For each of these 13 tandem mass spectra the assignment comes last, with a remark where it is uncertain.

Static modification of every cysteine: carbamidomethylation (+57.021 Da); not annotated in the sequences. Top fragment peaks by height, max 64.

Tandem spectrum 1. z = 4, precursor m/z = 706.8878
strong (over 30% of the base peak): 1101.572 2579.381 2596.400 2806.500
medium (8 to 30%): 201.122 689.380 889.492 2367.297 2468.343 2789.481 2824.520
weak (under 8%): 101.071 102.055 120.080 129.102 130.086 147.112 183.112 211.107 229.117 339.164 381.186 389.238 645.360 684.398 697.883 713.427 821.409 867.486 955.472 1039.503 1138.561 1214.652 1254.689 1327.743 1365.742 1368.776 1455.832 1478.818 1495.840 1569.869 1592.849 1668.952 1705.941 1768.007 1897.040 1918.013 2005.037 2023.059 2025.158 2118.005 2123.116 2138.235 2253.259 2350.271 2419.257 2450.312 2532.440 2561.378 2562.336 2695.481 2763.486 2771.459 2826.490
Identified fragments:
- y16+, 2023.059
- y21+, 2596.400
- y22+ +V, 2695.481
- b2+ +EV, 229.117
- b6+, 689.380
- y16-H2O+, 2005.037
- y21-NH3+, 2579.381
- b2-H2O+, 211.107
- a1+, 102.055
- a2+, 201.122
- precursor+, 2824.520
- immonium F, 120.080
Leading candidate: EVFLISLM(ox)VLSTLYM(ox)VVLLCRHR
Estimated probability: 60%
Close rivals: other [40%]
Precursor neutral mass: 2823.522 Da

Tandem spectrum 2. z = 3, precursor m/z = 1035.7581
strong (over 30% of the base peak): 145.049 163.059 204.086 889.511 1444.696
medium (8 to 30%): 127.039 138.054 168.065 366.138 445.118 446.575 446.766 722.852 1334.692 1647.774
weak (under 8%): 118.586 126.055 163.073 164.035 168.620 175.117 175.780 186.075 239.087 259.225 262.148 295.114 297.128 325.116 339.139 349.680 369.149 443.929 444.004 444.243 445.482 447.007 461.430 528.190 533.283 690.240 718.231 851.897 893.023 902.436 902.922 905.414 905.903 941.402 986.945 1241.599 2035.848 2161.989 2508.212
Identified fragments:
- y1+ +R, 175.117
- y2+ +S, 262.148
Leading candidate: EMFDDVSYEKICPTDGTQTM(ox)DGFCSR
Estimated probability: 50%
Close rivals: EM(ox)FDDVSYEKICPTDGTQTMDGFCSR [10%]; other [40%]
Precursor neutral mass: 3104.252 Da

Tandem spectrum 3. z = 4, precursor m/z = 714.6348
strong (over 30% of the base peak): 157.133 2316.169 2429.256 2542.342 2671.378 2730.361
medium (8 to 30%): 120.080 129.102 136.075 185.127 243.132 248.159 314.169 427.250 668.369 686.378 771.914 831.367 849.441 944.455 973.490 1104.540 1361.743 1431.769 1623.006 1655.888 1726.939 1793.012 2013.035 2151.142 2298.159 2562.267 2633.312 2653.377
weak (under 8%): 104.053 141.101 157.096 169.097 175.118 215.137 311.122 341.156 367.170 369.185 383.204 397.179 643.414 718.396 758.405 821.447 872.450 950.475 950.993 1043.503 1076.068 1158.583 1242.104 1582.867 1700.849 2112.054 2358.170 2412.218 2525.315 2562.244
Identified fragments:
- y1+ +R, 175.118
- y5+, 643.414
- y12+, 1361.743
- y20+, 2316.169
- y20++, 1158.583
- y21+ +I, 2429.256
- y22+ +I, 2542.342
- y23+ +E, 2671.378
- b2+ +AL, 185.127
- b3+ +E, 314.169
- b4+ +I, 427.250
- y20-H2O+, 2298.159
- y21-NH3+, 2412.218
- y22-NH3+, 2525.315
- y23-H2O+, 2653.377
- a2+, 157.133
- int. LE-CO, 215.137
- int. LE, 243.132
- immonium F, 120.080
Leading candidate: ALEIIPRQLCDNAGFDATNILNKLR
Estimated probability: 90%
Intensity explained: 49%
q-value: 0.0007
Precursor neutral mass: 2854.510 Da

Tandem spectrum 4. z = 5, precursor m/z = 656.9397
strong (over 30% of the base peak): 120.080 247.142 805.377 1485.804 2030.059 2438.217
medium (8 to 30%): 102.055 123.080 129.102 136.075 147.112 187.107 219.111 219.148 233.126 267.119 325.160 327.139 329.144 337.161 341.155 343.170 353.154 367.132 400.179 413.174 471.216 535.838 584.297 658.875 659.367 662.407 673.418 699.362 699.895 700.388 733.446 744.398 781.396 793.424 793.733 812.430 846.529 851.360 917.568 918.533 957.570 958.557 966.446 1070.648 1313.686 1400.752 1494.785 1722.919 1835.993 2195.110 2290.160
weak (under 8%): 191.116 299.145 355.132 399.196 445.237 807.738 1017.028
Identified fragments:
- y1+ +K, 147.112
- y13++, 699.895
- y14+ +S, 1485.804
- y19+, 2030.059
- y21+ +PY, 2290.160
- b9+, 805.377
- y1-H2O+, 129.102
- immonium F, 120.080
- immonium Y, 136.075
Leading candidate: SYKGGPGSAVSPYPSFNVSSDVAALHKAIM(ox)VK
Estimated probability: 60%
Close rivals: other [40%]
Precursor neutral mass: 3279.662 Da

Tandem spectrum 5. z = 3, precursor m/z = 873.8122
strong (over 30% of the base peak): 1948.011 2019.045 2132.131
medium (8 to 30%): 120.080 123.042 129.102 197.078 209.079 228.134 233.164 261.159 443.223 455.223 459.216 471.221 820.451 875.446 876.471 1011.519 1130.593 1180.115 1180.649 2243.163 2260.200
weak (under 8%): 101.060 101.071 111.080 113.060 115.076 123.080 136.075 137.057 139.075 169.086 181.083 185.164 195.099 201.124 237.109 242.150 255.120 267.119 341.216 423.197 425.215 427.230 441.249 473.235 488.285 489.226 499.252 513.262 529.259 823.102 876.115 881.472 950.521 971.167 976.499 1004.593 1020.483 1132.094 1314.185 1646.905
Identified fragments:
- y14+, 1646.905
- y15++ +D, 881.472
- y17+ +GE, 1948.011
- y18+ +A, 2019.045
- y19+ +L, 2132.131
- y20+ +Q, 2260.200
- y20++, 1130.593
- y21++ +V, 1180.115
- b2+ +LF, 261.159
- b4+ +VQ, 488.285
- y20-NH3+, 2243.163
- a2+, 233.164
- int. IS, 201.124
- int. VQ, 228.134
- int. QL, 242.150
- int. VQL, 341.216
- immonium Q, 101.071
- immonium F, 120.080
Leading candidate: LFVQLAGEDAEISAFELQTILRR
Estimated probability: 90%
Intensity explained: 56%
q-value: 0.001
Precursor neutral mass: 2618.415 Da

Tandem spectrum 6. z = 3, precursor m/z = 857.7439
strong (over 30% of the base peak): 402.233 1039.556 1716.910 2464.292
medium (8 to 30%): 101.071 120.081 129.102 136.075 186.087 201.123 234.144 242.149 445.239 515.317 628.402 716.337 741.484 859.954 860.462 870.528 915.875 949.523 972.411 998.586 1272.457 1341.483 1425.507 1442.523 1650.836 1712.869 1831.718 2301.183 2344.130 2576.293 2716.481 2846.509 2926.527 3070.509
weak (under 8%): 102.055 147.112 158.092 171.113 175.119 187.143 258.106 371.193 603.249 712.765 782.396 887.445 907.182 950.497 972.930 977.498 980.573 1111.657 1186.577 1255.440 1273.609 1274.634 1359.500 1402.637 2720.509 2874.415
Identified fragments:
- y1+ +K, 147.112
- y2+ +S, 234.144
- y4+ +PA, 402.233
- y5+ +I, 515.317
- y6+ +L, 628.402
- y7+ +L, 741.484
- y8+ +E, 870.528
- y9+ +Q, 998.586
- b12+, 1272.457
- b13+ +S, 1359.500
- b17++, 915.875
- b18++ +L, 972.411
- y1-H2O+, 129.102
- y9-H2O+, 980.573
- b12-NH3+, 1255.440
- b13-H2O+, 1341.483
- b14-H2O+, 1442.523
- int. IQE, 371.193
- immonium Q, 101.071
- immonium E, 102.055
- immonium F, 120.081
Leading candidate: NGPGFHNDM(ox)DGNSTIQELLIPASK
Estimated probability: 90%
Intensity explained: 38%
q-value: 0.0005
Species: Mus musculus
Precursor neutral mass: 2570.210 Da

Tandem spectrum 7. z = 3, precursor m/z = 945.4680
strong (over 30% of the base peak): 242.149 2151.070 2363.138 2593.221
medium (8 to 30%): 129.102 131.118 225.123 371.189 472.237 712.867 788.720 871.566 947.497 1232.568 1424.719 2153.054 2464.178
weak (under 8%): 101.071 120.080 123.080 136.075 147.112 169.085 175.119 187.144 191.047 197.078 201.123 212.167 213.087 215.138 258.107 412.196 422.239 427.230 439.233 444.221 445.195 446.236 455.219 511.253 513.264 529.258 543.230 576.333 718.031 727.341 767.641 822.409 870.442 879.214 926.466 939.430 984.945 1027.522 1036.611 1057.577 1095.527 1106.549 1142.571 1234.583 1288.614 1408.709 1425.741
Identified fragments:
- y1+ +K, 147.112
- y3+ +FQ, 422.239
- y12+, 1424.719
- y12++, 712.867
- y15++ +SLD, 870.442
- y17++ +WQ, 1027.522
- y18+ +P, 2151.070
- y20+ +PD, 2363.138
- y21+ +T, 2464.178
- y22+ +E, 2593.221
- b2+ +LQ, 242.149
- b3+ +E, 371.189
- b4+ +T, 472.237
- b9+, 1095.527
- y1-H2O+, 129.102
- y22-NH3++, 1288.614
- b2-NH3+, 225.123
- b4-NH3+, 455.219
- int. SL, 201.123
- int. PD, 213.087
- int. QE, 258.107
- int. PWQ, 412.196
- int. PWQSLD, 727.341
- immonium Q, 101.071
- immonium F, 120.080
Leading candidate: LQETPDPWQSLDPFDSLESKVFQK
Estimated probability: 90%
Intensity explained: 68%
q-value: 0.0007
Species: Mus musculus
Precursor neutral mass: 2833.382 Da

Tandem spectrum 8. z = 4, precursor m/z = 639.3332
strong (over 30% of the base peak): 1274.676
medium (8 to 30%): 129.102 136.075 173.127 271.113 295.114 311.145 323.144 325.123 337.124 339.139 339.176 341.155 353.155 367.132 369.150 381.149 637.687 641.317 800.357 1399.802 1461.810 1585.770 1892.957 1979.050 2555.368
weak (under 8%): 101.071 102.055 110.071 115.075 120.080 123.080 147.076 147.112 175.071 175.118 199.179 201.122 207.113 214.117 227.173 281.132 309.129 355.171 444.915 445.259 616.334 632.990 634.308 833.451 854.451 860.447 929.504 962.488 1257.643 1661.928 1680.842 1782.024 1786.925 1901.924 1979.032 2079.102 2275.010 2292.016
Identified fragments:
- y1+ +K, 147.112
- y13+, 1461.810
- y15+ +SL, 1661.928
- y18+ +EST, 1979.050
- b2+ +SS, 175.071
- y1-H2O+, 129.102
- a2+, 147.076
- immonium Q, 101.071
- immonium E, 102.055
- immonium Y, 136.075
Leading candidate: SSSNTVESTSLYNKVAAQGEVVRK
Estimated probability: 60%
Close rivals: other [40%]
Precursor neutral mass: 2553.304 Da

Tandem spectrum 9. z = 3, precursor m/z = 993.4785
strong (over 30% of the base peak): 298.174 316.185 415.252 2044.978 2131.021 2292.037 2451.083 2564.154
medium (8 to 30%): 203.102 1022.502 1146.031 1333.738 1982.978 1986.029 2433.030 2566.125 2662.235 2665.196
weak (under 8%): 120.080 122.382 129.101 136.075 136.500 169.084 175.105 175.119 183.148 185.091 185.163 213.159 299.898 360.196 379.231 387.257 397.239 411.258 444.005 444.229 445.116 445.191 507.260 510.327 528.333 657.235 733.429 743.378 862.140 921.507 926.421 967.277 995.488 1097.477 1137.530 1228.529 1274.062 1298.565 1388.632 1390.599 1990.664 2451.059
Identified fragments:
- y1+ +R, 175.119
- y3+ +GQ, 360.196
- y4+ +F, 507.260
- y6+ +LL, 733.429
- y8+ +ST, 921.507
- y18++, 1022.502
- y19+ +S, 2131.021
- y20++ +C, 1146.031
- y21+ +C, 2451.083
- y22+ +I, 2564.154
- b2+ +TT, 203.102
- b3+ +I, 316.185
- b4+ +V, 415.252
- b5+ +I, 528.333
- y20-NH3++, 1137.530
- y21-H2O+, 2433.030
- y22-NH3++, 1274.062
- b2-H2O+, 185.091
- b3-H2O+, 298.174
- b4-H2O+, 397.239
- b5-H2O+, 510.327
- a2+, 175.105
- a4+, 387.257
- int. IV-CO, 185.163
- int. IV, 213.159
- immonium F, 120.080
- immonium Y, 136.075
Leading candidate: TTIVICCSPSSYNESETKSTLLFGQR
Estimated probability: 90%
Intensity explained: 61%
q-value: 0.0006
Precursor neutral mass: 2977.414 Da

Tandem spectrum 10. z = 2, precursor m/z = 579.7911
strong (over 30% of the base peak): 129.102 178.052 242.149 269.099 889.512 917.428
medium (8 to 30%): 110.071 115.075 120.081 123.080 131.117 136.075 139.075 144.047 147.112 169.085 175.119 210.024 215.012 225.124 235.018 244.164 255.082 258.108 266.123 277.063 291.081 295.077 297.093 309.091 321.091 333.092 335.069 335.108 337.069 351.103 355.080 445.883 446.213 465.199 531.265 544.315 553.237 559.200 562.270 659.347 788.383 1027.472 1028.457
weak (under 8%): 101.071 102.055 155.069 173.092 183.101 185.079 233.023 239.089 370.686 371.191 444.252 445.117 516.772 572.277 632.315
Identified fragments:
- y1+ +R, 175.119
- y4+ +QQL, 544.315
- y5+ +D, 659.347
- y6+ +E, 788.383
- y7+ +E, 917.428
- b2+ +LQ, 242.149
- b3+ +E, 371.191
- y8-H2O+, 1027.472
- y8-NH3+, 1028.457
- b2-NH3+, 225.124
- immonium Q, 101.071
- immonium E, 102.055
Leading candidate: LQEEDQQLR
Estimated probability: 99%
Intensity explained: 27%
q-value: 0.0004
Species: Mus musculus
Precursor neutral mass: 1157.568 Da

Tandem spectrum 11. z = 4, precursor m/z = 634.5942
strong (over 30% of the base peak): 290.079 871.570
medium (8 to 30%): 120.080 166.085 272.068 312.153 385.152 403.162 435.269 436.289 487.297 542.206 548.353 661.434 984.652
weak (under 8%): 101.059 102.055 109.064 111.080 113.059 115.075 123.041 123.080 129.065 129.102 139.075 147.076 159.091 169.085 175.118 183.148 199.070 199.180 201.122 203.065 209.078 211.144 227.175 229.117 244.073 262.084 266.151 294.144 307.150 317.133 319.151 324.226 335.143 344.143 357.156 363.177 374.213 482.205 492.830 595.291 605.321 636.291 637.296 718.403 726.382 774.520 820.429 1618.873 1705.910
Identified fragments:
- y1+ +R, 175.118
- y3+ +AQ, 374.213
- y4+ +L, 487.297
- y15+, 1618.873
- y16+ +S, 1705.910
- b2+ +IL, 227.175
- a2+, 199.180
- immonium E, 102.055
- immonium F, 120.080
- immonium W, 159.091
Leading candidate: ILTTNTWSSELSKLAANAFLAQR
Estimated probability: 90%
Intensity explained: 12%
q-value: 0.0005
Precursor neutral mass: 2534.348 Da

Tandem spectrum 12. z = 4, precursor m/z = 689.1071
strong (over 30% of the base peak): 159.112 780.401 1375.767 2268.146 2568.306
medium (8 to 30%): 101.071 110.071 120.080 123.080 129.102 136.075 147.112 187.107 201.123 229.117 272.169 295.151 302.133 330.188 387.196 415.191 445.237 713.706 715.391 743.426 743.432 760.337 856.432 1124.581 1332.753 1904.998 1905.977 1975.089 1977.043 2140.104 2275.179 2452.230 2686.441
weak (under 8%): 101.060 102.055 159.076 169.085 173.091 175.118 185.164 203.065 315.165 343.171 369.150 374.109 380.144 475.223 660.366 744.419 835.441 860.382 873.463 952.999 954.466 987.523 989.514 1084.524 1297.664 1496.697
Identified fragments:
- y1+ +R, 175.118
- y2+ +P, 272.169
- y9+, 987.523
- y10+ +H, 1124.581
- y18+, 1904.998
- y18++, 952.999
- y20+++ +YA, 713.706
- y21+ +E, 2268.146
- y22+++ +A, 780.401
- y23+ +L, 2452.230
- y24+++ +D, 856.432
- b2+ +SV, 187.107
- b3+ +D, 302.133
- y22-CH4SO+, 2275.179
- b7-H2O+, 760.337
- a2+, 159.112
- immonium E, 102.055
- immonium H, 110.071
- immonium Y, 136.075
Leading candidate: SVDLAEYAPNLRGSGVHGGLM(ox)VLEPR
Estimated probability: 90%
Intensity explained: 36%
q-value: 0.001
Precursor neutral mass: 2752.399 Da

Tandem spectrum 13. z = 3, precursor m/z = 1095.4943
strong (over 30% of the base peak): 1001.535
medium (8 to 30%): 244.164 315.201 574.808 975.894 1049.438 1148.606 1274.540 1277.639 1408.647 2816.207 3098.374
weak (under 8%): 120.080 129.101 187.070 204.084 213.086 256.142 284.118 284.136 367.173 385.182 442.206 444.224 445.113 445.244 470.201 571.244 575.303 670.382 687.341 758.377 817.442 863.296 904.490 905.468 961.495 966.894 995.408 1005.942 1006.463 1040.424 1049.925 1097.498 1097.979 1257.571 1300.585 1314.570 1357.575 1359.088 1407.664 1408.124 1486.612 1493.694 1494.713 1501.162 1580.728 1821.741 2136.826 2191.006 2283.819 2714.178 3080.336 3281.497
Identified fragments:
- y2+ +PK, 244.164
- y3+ +A, 315.201
- y7+, 670.382
- y8+ +F, 817.442
- y9+ +S, 904.490
- y10+ +P, 1001.535
- y11+ +F, 1148.606
- y11++, 574.808
- y12+ +E, 1277.639
- y14+ +SE, 1493.694
- y15+ +S, 1580.728
- y19++, 1005.942
- y26+, 2714.178
- y26++, 1357.575
- y27++ +T, 1408.124
- y28++ +W, 1501.162
- y29+ +P, 3098.374
- b2+ +DA, 187.070
- b3+ +P, 284.118
- b4+ +W, 470.201
- b5+ +T, 571.244
- b12+, 1274.540
- b14+ +PD, 1486.612
- b20+, 2136.826
- y1-H2O+, 129.101
- y9-NH3++, 444.224
- y29-H2O+, 3080.336
- b19-H2O++, 995.408
- a4+, 442.206
- int. PD, 213.086
- int. PW-CO, 256.142
- int. PW, 284.136
- int. PWT-H2O, 367.173
- int. PWT, 385.182
- immonium F, 120.080
Leading candidate: DAPWTSNSSEKAPDMSSSEEFPSFGAQVAPK
Estimated probability: 90%
Intensity explained: 71%
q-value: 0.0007
Species: Mus musculus
Precursor neutral mass: 3283.461 Da

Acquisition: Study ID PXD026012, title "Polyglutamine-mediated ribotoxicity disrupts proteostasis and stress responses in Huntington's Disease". Species in the dataset: Homo sapiens and Mus musculus. The study asks how polyglutamine-expanded huntingtin disrupts translation, leading to ribosome pausing, collisions and eIF5A depletion in Huntington's disease models. Proteomics was done on isolated polysomes, including RNase-digested polysomes, and on detergent-resistant aggregate fractions from HD mouse brain and cultured cells. Polysome or detergent-resistant aggregate proteins precipitated with methanol-chloroform, reduced, alkylated and trypsin digested in urea. Peptides were separated by nanoLC on a C18 EASY-Spray column and analysed by data-dependent MS/MS on a Q Exactive Plus or Orbitrap Elite. The protein sample was treated with trypsin for digestion. The software merged each recognised isotope cluster into one peak at charge 1.